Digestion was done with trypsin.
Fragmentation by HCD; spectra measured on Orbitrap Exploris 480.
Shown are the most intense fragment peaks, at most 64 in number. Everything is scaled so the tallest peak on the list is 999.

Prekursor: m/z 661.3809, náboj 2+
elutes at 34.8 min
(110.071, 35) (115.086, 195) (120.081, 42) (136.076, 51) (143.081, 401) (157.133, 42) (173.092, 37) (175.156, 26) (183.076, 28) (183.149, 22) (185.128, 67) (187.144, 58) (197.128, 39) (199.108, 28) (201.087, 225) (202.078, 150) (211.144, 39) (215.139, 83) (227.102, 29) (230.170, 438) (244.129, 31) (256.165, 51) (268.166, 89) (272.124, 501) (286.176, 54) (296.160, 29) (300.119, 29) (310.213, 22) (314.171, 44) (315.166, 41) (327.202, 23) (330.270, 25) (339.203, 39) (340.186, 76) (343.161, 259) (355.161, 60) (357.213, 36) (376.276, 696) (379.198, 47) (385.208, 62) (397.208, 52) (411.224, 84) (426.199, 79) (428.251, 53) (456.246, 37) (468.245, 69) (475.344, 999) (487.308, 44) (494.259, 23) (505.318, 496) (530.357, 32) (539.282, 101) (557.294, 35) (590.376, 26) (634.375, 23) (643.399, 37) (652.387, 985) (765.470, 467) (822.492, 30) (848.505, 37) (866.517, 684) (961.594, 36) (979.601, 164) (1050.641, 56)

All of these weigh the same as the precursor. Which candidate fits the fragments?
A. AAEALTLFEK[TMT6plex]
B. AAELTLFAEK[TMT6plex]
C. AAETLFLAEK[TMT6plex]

Answer: A
Totals of matched b and y ions: 12 for A, 6 for B and 5 for C.

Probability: 0.99
Marked peaks:
115.086	a(2)
120.081	imm F
143.081	b(2)
157.133	int AL-CO
173.092	int AE-CO
183.076	int AE-H2O
185.128	int AL
187.144	int LT-CO
197.128	int LT-H2O
201.087	int AE
215.139	int LT
230.170	whole tag
244.129	a(3)
268.166	int ALT-H2O
272.124	b(3)
286.176	int ALT
296.160	int EAL-H2O
314.171	int EAL
315.166	a(4)
343.161	b(4)
376.276	y(1)
385.208	int AEAL
428.251	a(5)
456.246	b(5)
487.308	y(2)-H2O
505.318	y(2)
539.282	b(6)-H2O
557.294	b(6)
634.375	y(3)-H2O
652.387	y(3)
765.470	y(4)
848.505	y(5)-H2O
866.517	y(5)
961.594	y(6)-H2O
979.601	y(6)
1050.641	y(7)